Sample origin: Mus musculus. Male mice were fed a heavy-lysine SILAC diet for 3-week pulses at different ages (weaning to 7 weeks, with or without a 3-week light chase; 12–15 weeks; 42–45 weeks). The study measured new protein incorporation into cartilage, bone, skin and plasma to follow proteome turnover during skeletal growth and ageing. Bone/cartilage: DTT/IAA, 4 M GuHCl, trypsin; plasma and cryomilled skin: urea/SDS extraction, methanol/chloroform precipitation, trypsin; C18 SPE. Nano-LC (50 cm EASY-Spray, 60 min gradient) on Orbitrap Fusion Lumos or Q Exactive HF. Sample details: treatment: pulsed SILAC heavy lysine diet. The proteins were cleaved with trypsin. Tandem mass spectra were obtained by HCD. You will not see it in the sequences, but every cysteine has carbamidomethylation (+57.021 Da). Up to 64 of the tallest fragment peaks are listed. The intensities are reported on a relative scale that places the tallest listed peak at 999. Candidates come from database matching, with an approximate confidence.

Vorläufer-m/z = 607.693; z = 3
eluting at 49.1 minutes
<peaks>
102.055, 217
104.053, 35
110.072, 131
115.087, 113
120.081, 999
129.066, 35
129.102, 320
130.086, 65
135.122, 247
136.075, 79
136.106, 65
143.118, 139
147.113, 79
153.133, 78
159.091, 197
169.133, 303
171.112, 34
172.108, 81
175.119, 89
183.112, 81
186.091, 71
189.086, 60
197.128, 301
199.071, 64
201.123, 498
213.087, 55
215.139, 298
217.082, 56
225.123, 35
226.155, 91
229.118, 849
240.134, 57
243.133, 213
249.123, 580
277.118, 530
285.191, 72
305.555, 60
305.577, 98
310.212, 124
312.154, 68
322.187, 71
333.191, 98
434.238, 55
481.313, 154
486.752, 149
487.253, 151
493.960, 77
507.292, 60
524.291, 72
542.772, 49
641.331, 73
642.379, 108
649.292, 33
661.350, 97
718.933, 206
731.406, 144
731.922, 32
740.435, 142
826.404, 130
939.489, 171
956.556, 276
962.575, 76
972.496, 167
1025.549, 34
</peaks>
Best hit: VEIPVLGR(cit)PKPTVTWK (prob. 75%)
Fragment assignments: 229.118 b2 | 201.123 a2 | 129.102 y1-H2O | 956.556 y8 | 102.055 imm(E) | 159.091 imm(W) | 731.406 y6 | 740.435 y13^2 | 310.212 IPV internal | 642.379 y11^2 | 333.191 y2 | 147.113 y1 | 493.960 y13^3 | 962.575 b9 | 130.086 y1-NH3 | 434.238 y3 | 731.922 y13-NH3^2